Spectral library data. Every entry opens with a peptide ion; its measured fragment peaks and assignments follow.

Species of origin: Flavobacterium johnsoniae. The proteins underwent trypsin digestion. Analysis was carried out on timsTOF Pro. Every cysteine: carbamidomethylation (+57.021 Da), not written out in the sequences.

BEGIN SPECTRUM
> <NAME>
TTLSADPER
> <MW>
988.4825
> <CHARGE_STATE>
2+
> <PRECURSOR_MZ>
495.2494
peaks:
203.101 9 <b2>
272.101 6
283.140 9
298.176 6 <b3-H2O>
353.141 8
368.800 7
369.174 8
383.197 8
386.209 5
401.214 66 <y3>
403.219 6 <b4>
404.218 6
405.174 9
407.619 9
438.145 5
438.231 5
441.805 23
499.216 4 <y4-NH3>
516.234 31 <y4>
540.143 6
548.255 9
559.293 10
563.284 6
581.232 11
587.277 52 <y5>
616.291 7
616.310 6
621.791 11
628.311 7
656.293 14 <y6-H2O>
674.310 100 <y6>
675.288 7
732.355 5
742.072 5
762.419 8
787.397 86 <y7>
805.371 5
879.398 10
888.444 10 <y8>
943.404 6
END SPECTRUM
Est. probability: 0.99